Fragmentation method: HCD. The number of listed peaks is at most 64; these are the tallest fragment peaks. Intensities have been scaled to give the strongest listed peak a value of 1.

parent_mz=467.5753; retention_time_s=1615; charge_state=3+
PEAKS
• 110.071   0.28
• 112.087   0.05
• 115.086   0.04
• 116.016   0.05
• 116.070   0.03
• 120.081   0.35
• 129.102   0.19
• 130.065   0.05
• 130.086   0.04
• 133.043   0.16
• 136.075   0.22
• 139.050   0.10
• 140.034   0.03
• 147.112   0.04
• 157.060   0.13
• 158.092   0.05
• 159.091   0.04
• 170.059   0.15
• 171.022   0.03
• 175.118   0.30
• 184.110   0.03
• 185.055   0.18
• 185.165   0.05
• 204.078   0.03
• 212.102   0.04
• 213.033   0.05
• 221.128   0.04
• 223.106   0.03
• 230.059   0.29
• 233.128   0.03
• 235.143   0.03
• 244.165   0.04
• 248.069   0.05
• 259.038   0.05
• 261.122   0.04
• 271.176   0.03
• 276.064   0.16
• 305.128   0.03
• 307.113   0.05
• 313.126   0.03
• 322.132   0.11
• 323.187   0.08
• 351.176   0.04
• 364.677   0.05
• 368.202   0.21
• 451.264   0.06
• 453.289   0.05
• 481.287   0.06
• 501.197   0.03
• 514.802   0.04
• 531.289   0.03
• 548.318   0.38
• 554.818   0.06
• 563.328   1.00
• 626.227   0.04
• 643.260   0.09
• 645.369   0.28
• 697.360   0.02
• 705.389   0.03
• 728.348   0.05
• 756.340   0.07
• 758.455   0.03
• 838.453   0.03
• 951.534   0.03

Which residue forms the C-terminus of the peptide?
R (arginine).

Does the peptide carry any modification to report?
Yes, this peptide carries carbamidomethylation on C1.

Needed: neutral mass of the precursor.
1399.704 Da, i.e. (m/z − 1.00728) × 3.

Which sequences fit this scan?
C(+57.02)DPNRLPPYLR
Match probability: 99%
Lower-ranked matches: none found

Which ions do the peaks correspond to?
imm(R-NH3) 112.09 | a1 133.04 | imm(Y) 136.08 | y1-NH3 158.09 | y1 175.12 | int. PN 212.10 | int. PY-CO 233.13 | a2 248.07 | int. PY 261.12 | y2-NH3 271.18 | b2 276.06 | b5-H2O^2+ 313.13 | b5^2+ 322.13 | y5^2+ 323.19 | int. PNR 368.20 | y3 451.26 | int. PNRL 481.29 | y8^2+ 514.80 | y4-NH3 531.29 | y4 548.32 | y9-NH3^2+ 554.82 | y9^2+ 563.33 | b5-NH3 626.23 | b5 643.26 | y5 645.37 | a6 728.35 | b6 756.34 | y6 758.46

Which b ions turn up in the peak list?
b2, b5 and b6.